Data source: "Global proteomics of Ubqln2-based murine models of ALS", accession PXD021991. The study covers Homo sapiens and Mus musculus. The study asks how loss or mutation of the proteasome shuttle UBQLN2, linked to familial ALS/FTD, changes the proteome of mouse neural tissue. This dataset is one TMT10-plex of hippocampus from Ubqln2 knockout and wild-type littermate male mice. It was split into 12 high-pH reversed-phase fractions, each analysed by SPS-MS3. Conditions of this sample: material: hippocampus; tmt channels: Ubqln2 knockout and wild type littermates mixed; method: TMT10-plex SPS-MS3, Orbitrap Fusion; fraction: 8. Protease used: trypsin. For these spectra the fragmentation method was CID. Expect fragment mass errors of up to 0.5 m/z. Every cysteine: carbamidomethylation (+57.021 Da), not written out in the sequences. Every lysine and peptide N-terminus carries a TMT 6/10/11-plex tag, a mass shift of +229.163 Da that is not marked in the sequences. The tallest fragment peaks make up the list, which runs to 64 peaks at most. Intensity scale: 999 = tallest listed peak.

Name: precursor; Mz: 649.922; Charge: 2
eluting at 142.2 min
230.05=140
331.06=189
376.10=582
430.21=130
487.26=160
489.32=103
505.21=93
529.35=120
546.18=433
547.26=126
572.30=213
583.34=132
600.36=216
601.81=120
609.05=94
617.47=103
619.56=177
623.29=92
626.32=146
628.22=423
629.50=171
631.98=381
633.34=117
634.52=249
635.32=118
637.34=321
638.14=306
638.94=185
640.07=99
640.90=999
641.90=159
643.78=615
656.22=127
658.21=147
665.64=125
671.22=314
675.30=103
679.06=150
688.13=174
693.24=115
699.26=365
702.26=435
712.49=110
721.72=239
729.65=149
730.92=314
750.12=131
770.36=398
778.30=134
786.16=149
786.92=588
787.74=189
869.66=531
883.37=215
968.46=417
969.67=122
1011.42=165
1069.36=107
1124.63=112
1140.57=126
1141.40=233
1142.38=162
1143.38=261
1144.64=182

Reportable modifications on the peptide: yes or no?
None to report.

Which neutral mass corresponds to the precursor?
The expression (m/z − 1.00728) × 2 evaluates to 1297.829 Da.

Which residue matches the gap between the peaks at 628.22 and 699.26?
Peak-to-peak difference 71.04; matches alanine (A), residue mass 71.04.

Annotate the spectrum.
b1 at 331.06; b2 at 430.21; b3 at 487.26; a4 at 572.30; b4 at 600.36; y5 at 628.22; prec-H2O^2 at 640.90; b5 at 671.22; y6 at 699.26; b6 at 770.36; b7 at 883.37; y9 at 968.46; b8 at 1011.42; b9 at 1124.63

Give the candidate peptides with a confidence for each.
TVGLAVLQLR
Match confidence: near certain, 99%